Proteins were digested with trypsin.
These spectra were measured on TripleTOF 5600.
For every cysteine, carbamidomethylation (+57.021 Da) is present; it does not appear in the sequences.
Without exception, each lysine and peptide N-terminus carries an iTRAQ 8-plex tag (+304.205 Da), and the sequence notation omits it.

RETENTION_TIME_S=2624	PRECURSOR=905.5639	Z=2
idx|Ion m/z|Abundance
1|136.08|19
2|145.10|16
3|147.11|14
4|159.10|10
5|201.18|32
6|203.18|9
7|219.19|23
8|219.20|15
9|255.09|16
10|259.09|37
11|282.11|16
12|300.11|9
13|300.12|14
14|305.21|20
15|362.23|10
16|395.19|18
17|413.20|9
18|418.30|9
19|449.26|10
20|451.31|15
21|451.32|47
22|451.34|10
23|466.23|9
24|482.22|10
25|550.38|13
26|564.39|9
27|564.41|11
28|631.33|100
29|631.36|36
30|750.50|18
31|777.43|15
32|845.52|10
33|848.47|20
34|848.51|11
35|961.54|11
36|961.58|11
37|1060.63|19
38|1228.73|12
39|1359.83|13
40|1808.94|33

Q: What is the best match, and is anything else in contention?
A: GSSLQALVSVLK, 99%

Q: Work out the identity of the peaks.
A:
ion	m/z
b1	362.23
b2	449.26
y1	451.32
y2	564.41
y4	750.50
b5	777.43
b6	848.47
b7	961.58
b8	1060.63
b10-H2O	1228.73
b11	1359.83

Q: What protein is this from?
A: SEC7 domain-containing protein (Ahy_B04g068880, A0A444ZAW5), residues 519 to 530; the same sequence is also encoded elsewhere (other genes: 1).

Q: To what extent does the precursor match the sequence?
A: Calc. m/z 905.5665, error -2.9 ppm.